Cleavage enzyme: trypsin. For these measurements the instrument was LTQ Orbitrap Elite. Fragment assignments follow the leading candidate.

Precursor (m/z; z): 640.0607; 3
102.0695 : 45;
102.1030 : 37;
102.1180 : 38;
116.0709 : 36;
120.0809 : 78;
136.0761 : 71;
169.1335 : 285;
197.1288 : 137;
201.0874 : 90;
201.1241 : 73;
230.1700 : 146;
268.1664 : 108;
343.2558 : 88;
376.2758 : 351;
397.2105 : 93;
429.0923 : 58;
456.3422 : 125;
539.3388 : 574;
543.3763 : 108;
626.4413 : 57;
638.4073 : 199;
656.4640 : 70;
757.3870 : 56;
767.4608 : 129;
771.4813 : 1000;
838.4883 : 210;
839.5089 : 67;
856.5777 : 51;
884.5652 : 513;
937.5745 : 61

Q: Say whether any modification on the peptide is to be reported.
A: Yes, report a TMT 6/10/11-plex tag on the N-terminus and a TMT 6/10/11-plex tag on K13.

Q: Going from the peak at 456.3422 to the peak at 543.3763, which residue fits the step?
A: The interval measures 87.0341 and matches serine (S), residue mass 87.0320.

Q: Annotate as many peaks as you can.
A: 376.2758 [y1] | 539.3388 [y2] | 638.4073 [y3] | 838.4883 [y5] | 343.2558 [b1] | 456.3422 [b2] | 543.3763 [b3] | 771.4813 [b5] | 884.5652 [b6] | 856.5777 [a6] | 169.1335 [int. PV-CO] | 197.1288 [int. PV] | 201.0874 [int. AE] | 201.1241 [int. IS] | 268.1664 [int. PVA] | 397.2105 [int. PVAE] | 136.0761 [Y immonium] | 230.1700 [intact tag]

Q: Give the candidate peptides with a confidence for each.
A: [+229.1629]-IISLDLPVAEVYK[+229.1629]
P(correct): 99%

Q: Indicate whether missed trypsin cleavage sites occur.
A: Missed sites: 0.